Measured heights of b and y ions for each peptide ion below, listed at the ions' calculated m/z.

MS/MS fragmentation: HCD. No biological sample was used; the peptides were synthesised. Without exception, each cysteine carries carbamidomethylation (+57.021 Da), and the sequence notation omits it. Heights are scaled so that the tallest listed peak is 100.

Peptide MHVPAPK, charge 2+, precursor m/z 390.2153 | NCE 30
[147.113, 10] = y1
[244.166, 90] = y2
[269.107, 100] = b2
[315.203, 10] = y3
[324.695, 52] = y6++
[368.175, 57] = b3
[412.255, 67] = y4
[511.324, 49] = y5
[536.265, 21] = b5
[648.383, 13] = y6

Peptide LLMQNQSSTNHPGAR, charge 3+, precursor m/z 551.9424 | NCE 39
[175.119, 13] = y1
[200.619, 1] = y4++
[227.175, 23] = b2
[246.156, 1] = y2
[269.148, 5] = y5++
[303.178, 6] = y3
[376.694, 1] = y7++
[400.230, 100] = y4
[420.210, 4] = y8++
[463.726, 6] = y9++
[537.289, 18] = y5
[584.776, 2] = y11++
[651.332, 11] = y6
[752.380, 12] = y7
[839.412, 21] = y8
[926.444, 37] = y9
[1054.502, 7] = y10
[1168.545, 14] = y11

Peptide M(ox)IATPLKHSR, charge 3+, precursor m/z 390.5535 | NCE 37
[175.119, 37] = y1
[200.109, 25] = y3++
[261.127, 4] = b2
[262.151, 44] = y2
[264.156, 5] = y4++
[320.698, 6] = y5++
[332.164, 4] = b3
[369.224, 61] = y6++
[399.210, 100] = y3
[419.748, 6] = y7++
[527.305, 76] = y4
[640.389, 38] = y5
[737.442, 46] = y6
[838.489, 4] = y7

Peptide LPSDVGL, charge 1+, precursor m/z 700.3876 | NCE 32
[132.102, 4] = y1
[189.123, 5] = y2
[211.144, 27] = b2
[288.192, 4] = y3
[298.176, 15] = b3
[403.219, 3] = y4
[413.203, 100] = b4
[490.251, 2] = y5
[512.271, 45] = b5
[569.293, 23] = b6
[587.304, 62] = y6

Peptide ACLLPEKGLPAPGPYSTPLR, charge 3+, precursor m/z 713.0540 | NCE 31
[175.119, 4] = y1
[232.075, 65] = b2
[345.159, 73] = b3
[385.256, 11] = y3
[417.229, 35] = y7++
[445.740, 3] = y8++
[458.243, 10] = b4
[486.303, 7] = y4
[494.267, 100] = y9++
[529.785, 3] = y10++
[573.336, 30] = y5
[578.311, 7] = y11++
[727.412, 11] = y14++
[736.399, 18] = y6
[833.452, 35] = y7
[840.459, 44] = y16++
[869.455, 10] = b8
[890.473, 46] = y8
[897.001, 14] = y17++
[953.543, 6] = y18++
[982.539, 23] = b9
[987.526, 78] = y9
[1058.563, 8] = y10
[1150.629, 14] = b11
[1155.616, 68] = y11
[1325.721, 9] = y13

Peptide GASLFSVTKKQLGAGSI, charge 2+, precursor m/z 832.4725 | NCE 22
[216.098, 27] = b3
[219.134, 8] = y2
[276.155, 9] = y3
[329.182, 36] = b4
[347.193, 6] = y4
[404.214, 46] = y5
[476.250, 30] = b5
[517.298, 37] = y6
[563.282, 16] = b6
[594.851, 34] = y12++
[630.869, 21] = b12++
[645.357, 30] = y7
[659.380, 28] = b13++
[662.351, 22] = b7
[668.385, 54] = y13++
[694.898, 63] = b14++
[723.409, 42] = b15++
[724.927, 25] = y14++
[763.398, 13] = b8
[766.925, 100] = b16++
[768.443, 44] = y15++
[773.452, 49] = y8
[891.493, 10] = b9
[901.547, 34] = y9
[1002.594, 85] = y10
[1019.588, 25] = b10
[1101.663, 26] = y11
[1147.647, 27] = b11
[1188.695, 67] = y12
[1260.731, 36] = b12
[1335.763, 22] = y13

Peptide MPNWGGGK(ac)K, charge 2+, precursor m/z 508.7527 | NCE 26
[147.113, 4] = y1
[229.101, 7] = b2
[343.143, 8] = b3
[374.240, 1] = y3
[394.706, 4] = y7++
[431.261, 5] = y4
[443.233, 100] = y8++
[488.283, 33] = y5
[529.223, 5] = b4
[674.362, 20] = y6
[788.405, 26] = y7
[870.393, 2] = b8
[885.458, 30] = y8

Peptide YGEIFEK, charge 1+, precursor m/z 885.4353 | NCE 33
[147.113, 20] = y1
[221.092, 31] = b2
[276.155, 18] = y2
[350.135, 100] = b3
[423.224, 60] = y3
[463.219, 16] = b4
[536.308, 18] = y4
[610.287, 5] = b5
[665.350, 4] = y5
[722.372, 7] = y6
[739.330, 2] = b6

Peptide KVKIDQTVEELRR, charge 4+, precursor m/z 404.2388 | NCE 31
[175.119, 43] = y1
[222.656, 73] = y3++
[228.171, 12] = b2
[238.150, 1] = b6+++
[287.177, 22] = y4++
[292.692, 9] = b5++
[351.698, 30] = y5++
[401.233, 69] = y6++
[444.304, 4] = y3
[451.756, 100] = y7++
[462.928, 31] = y11+++
[495.951, 27] = y12+++
[515.786, 61] = y8++
[573.299, 43] = y9++
[584.377, 3] = b5
[629.841, 81] = y10++
[693.889, 11] = y11++
[702.389, 4] = y5

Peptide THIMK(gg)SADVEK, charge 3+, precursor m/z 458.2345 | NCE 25
[147.113, 18] = y1
[239.114, 49] = b2
[245.629, 2] = y4++
[276.155, 13] = y2
[324.664, 4] = y6++
[352.198, 40] = b3
[363.192, 17] = b5++
[375.224, 18] = y3
[406.708, 12] = b6++
[442.226, 9] = b7++
[445.733, 21] = y7++
[483.238, 34] = b4
[490.251, 51] = y4
[499.740, 5] = b8++
[511.253, 17] = y8++
[549.274, 4] = b9++
[561.288, 49] = y5
[567.795, 18] = y9++
[613.795, 6] = b10++
[636.324, 3] = y10++
[648.320, 100] = y6
[725.376, 4] = b5
[890.458, 11] = y7